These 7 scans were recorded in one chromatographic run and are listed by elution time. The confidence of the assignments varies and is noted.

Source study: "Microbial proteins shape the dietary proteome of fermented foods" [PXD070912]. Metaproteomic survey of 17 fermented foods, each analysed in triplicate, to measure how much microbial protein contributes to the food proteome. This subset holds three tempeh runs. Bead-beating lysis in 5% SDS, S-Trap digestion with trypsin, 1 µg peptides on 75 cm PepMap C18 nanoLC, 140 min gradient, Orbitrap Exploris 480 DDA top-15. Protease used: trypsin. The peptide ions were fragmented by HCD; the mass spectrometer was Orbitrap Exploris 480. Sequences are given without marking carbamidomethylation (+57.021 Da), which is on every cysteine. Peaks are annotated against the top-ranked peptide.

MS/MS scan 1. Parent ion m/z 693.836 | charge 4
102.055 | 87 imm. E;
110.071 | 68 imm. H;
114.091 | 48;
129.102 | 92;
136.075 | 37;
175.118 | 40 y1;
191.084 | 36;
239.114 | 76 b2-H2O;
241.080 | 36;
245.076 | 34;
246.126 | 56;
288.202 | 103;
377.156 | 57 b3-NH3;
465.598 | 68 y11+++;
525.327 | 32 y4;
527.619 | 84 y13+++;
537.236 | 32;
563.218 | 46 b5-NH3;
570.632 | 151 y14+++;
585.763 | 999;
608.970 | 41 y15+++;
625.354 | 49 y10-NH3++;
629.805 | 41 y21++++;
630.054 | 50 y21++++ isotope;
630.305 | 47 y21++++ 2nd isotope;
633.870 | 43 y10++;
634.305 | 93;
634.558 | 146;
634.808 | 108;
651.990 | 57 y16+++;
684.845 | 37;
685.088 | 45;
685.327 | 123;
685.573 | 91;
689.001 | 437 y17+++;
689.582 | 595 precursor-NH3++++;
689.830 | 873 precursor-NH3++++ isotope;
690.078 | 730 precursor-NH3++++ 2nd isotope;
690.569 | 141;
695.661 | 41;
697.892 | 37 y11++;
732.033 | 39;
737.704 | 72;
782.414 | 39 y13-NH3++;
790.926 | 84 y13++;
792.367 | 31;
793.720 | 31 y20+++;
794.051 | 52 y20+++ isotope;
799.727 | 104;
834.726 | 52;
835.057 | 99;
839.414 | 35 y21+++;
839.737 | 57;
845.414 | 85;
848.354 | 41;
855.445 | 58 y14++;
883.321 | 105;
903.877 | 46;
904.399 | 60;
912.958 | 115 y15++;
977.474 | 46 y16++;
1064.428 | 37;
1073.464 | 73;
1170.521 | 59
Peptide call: QQHGEKE(-18.01)EDEGEQPRPFPFPRPR (prob. 0.65); alternatively QQHGEKEE(-18.01)DEGEQPRPFPFPRPR (prob. 0.10); alternatively QQHGE(-18.01)KEEDEGEQPRPFPFPRPR (prob. 0.10)
Neutral mass: 2771.315 Da

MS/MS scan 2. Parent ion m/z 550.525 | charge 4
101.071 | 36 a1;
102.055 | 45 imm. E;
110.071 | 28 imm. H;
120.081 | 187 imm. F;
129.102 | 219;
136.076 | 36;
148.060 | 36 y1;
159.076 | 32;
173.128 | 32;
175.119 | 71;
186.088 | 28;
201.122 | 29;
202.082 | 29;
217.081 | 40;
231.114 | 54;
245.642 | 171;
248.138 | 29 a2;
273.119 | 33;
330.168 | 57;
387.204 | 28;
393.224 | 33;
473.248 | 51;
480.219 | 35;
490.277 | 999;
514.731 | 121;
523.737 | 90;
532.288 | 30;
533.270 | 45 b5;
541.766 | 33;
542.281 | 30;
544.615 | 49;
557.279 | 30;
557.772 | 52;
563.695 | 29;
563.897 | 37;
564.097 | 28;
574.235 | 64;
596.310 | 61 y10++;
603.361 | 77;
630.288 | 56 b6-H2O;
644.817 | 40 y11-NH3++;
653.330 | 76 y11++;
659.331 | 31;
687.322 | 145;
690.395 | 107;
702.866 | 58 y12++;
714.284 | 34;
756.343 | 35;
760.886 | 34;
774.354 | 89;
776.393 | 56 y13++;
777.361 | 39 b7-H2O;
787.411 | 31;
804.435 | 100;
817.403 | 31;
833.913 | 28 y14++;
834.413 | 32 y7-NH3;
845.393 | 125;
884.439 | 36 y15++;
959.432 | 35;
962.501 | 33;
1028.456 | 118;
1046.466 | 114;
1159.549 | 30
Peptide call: QFGVTDFVNPKDHNKPVQE (prob. 0.90)
Intensity explained: 19%
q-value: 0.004
Neutral mass: 2198.071 Da

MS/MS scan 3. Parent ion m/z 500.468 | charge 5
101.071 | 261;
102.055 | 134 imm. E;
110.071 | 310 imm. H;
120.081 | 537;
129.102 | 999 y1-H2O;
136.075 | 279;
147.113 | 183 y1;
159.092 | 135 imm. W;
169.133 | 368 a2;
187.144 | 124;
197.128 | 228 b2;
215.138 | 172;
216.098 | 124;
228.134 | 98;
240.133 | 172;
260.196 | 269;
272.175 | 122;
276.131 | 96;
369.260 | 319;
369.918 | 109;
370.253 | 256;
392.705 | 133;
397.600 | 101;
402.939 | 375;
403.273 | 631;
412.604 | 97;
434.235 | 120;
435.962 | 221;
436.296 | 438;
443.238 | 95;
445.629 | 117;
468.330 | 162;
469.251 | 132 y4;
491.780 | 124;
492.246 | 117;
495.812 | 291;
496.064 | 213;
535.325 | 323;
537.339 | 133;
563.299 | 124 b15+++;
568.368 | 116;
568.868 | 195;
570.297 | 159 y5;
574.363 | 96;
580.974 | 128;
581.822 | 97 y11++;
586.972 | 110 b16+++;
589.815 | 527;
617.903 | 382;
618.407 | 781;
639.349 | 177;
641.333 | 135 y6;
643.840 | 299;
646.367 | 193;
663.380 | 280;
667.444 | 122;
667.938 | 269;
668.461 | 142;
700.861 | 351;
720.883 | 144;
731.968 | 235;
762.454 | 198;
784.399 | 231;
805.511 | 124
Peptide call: PVWLTDEKGNPVHLTAVATNAHK (prob. 0.70)
Neutral mass: 2497.304 Da

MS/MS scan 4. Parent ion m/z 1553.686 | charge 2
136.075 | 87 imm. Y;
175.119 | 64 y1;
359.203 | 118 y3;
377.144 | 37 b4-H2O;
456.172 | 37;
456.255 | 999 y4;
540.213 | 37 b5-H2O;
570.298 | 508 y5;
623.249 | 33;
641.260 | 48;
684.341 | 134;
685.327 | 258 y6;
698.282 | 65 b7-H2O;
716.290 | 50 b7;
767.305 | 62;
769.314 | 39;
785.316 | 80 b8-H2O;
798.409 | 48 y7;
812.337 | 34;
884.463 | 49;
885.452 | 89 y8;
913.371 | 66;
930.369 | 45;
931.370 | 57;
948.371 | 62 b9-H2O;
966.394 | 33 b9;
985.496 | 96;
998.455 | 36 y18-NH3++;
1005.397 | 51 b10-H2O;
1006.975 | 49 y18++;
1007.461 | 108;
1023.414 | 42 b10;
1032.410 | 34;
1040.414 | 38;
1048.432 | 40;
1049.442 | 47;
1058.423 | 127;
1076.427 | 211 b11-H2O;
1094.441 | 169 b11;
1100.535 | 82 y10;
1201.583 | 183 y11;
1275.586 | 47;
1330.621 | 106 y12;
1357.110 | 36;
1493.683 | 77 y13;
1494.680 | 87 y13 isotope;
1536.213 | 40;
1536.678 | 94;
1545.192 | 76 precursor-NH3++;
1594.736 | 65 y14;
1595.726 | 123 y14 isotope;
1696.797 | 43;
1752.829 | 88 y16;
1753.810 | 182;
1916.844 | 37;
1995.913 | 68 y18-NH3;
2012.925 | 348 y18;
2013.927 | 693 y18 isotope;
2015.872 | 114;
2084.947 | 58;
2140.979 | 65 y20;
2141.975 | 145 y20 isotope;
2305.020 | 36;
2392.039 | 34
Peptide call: GSYSYGTSYGAPYGTTYETNTSIN(+0.98)NPPSR (prob. 0.75); alternatively GSYSYGTSYGAPYGTTYETN(+0.98)TSINNPPSR (prob. 0.20)
Neutral mass: 3105.357 Da

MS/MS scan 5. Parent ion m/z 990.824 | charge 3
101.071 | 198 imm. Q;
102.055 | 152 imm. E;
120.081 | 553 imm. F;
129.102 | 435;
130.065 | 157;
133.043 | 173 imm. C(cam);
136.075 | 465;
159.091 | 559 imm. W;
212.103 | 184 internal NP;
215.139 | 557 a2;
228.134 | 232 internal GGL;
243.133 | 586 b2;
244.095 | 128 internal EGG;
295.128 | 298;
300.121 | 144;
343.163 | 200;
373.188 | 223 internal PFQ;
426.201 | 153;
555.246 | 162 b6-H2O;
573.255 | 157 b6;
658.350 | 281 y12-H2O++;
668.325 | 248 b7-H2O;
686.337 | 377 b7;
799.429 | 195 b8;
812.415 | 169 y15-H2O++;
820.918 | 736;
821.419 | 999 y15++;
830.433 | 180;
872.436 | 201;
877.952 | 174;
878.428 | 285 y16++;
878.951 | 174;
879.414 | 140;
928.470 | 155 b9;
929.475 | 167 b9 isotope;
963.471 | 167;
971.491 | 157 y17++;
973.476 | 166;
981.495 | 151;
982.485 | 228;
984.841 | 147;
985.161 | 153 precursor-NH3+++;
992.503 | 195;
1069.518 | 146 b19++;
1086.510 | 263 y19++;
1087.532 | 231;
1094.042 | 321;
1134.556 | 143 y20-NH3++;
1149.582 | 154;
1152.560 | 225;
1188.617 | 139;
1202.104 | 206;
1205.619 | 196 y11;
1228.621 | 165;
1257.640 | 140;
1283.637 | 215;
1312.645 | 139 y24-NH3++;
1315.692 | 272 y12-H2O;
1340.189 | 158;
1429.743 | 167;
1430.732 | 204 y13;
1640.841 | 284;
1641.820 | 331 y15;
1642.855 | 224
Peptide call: IESEGGLIETWNPNN(-17.03)KPFQCAGVALSR (prob. 0.30); alternatively IESEGGLIETWNPN(-17.03)NKPFQCAGVALSR (prob. 0.10)
Neutral mass: 2969.450 Da

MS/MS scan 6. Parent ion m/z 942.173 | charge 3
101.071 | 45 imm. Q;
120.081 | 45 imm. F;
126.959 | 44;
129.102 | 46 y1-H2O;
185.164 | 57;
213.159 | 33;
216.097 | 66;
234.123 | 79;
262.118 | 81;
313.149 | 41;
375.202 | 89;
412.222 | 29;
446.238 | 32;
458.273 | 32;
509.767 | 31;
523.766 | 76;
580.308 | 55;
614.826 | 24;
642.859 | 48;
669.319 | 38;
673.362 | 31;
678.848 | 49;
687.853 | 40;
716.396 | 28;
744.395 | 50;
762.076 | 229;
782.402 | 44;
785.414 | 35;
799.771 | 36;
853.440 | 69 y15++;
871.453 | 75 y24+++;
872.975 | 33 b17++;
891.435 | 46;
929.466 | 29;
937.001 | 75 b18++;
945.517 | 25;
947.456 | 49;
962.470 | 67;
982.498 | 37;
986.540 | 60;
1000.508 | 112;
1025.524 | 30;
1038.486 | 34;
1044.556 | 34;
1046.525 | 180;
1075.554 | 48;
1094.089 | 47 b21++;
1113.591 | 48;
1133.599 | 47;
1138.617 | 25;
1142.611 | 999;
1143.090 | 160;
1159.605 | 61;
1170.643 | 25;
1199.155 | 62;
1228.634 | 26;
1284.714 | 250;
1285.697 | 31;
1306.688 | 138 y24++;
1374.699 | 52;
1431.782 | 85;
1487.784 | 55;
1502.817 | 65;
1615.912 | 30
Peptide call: IPLVSFTGSSKVGLMVQQTVNERFGK via the M+2 peak (prob. 0.45); alternatively GGGGGFGIGIGIGIGVGVGVGAGAGKGVGVGGGGGGK via the M+1 peak (prob. 0.10)
Neutral mass: 2823.497 Da (M+2 peak)

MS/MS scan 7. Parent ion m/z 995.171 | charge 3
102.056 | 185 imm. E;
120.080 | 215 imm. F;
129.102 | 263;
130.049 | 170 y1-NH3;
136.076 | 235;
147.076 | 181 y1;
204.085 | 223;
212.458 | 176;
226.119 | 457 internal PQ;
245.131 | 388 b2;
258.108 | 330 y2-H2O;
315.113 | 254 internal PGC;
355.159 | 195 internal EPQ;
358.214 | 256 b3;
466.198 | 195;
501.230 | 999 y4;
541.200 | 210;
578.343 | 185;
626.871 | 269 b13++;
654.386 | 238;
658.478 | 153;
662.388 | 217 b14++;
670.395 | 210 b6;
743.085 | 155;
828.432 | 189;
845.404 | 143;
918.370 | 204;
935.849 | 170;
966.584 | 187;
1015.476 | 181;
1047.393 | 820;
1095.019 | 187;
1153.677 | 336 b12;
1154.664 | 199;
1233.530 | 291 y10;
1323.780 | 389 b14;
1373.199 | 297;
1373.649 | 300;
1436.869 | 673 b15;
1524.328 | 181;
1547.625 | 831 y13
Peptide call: MIIIAQGKGALGVAIPGCPETFEEPQEQ (prob. 0.90)
Intensity explained: 57%
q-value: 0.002
Neutral mass: 2982.491 Da